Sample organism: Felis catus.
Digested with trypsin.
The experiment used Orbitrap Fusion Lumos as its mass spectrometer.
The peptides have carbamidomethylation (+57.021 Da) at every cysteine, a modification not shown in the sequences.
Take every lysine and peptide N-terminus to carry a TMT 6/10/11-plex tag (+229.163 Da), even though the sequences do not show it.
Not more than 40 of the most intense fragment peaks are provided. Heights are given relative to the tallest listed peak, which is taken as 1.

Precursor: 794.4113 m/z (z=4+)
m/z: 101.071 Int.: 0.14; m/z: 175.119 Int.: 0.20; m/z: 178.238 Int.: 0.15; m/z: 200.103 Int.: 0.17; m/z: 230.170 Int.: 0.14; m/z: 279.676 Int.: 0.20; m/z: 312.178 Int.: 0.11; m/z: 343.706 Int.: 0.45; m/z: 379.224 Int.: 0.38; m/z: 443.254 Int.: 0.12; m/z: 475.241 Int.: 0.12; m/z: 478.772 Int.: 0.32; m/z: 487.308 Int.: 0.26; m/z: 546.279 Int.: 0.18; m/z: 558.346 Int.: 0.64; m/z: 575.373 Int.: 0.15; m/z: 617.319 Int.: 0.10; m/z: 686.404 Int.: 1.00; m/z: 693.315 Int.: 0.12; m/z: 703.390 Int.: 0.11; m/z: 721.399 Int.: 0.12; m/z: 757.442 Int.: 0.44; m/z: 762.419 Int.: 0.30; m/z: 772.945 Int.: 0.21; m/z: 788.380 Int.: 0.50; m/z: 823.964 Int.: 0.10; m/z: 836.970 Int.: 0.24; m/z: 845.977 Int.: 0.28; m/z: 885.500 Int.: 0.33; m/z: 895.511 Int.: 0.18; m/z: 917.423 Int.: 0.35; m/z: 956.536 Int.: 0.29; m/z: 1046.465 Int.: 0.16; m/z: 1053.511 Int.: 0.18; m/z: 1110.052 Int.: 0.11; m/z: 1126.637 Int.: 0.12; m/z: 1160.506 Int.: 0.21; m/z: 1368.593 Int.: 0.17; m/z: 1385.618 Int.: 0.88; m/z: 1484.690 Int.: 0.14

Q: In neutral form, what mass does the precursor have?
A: By the relation M = (m/z − 1.00728) × 4, M is 3173.616 Da.

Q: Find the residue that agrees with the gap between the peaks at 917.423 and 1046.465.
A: Taking the difference yields 129.042, in agreement with glutamate (E), residue mass 129.043.

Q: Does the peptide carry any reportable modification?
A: Modifications to report: none.

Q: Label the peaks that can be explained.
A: 101.071 is Imm-Q, 175.119 is y1, 200.103 is internal AQ, 230.170 is intact tag, 312.178 is y2, 475.241 is y3, 487.308 is b3, 546.279 is y4, 558.346 is b4, 617.319 is y5, 686.404 is b5, 693.315 is y12^2+, 757.442 is b6, 788.380 is y7, 836.970 is b15-H2O^2+, 845.977 is b15^2+, 885.500 is b7, 895.511 is b16^2+, 917.423 is y8, 956.536 is b8, 1046.465 is y9, 1053.511 is y19^2+, 1110.052 is y20^2+, 1126.637 is b10, 1160.506 is y10, 1368.593 is y12-NH3, 1385.618 is y12, 1484.690 is y13

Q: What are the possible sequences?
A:
#1 LSGAQAQALGLVNHTVPQNEEGNAAYHR, 99%

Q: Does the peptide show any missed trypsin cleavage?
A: It has none.